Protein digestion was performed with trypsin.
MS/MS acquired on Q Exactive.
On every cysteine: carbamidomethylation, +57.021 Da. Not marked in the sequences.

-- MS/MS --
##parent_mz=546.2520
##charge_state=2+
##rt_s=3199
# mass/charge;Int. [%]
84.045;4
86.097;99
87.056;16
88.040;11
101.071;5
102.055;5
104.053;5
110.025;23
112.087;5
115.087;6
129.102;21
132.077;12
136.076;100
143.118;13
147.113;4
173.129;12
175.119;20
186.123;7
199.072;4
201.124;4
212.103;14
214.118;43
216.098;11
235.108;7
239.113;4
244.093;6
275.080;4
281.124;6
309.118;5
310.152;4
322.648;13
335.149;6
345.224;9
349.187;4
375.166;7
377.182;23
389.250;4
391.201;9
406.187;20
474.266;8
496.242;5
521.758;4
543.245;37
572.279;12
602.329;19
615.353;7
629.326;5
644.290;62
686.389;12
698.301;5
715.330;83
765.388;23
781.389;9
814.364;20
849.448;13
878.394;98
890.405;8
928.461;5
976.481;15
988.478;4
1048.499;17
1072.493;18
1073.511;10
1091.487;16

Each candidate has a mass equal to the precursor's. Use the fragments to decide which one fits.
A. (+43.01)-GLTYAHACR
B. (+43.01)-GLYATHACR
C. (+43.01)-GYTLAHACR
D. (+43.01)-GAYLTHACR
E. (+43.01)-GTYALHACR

B - (+43.01)-GLYATHACR. Count the b and y ions that match: 7 for A, 11 for B, 5 for C, 7 for D and 5 for E.

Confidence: fairly high
Assigned peaks: 86.097 (L/I immonium), 112.087 (R-NH3 immonium), 136.076 (Y immonium), 175.119 (y1), 186.123 (a2), 214.118 (b2), 235.108 (int(YA)), 239.113 (int(TH)), 310.152 (int(ATH)), 322.648 (y5++), 335.149 (y2), 349.187 (a3), 377.182 (b3), 406.187 (y3), 496.242 (y8++), 543.245 (y4), 644.290 (y5), 698.301 (y6-NH3), 715.330 (y6), 878.394 (y7)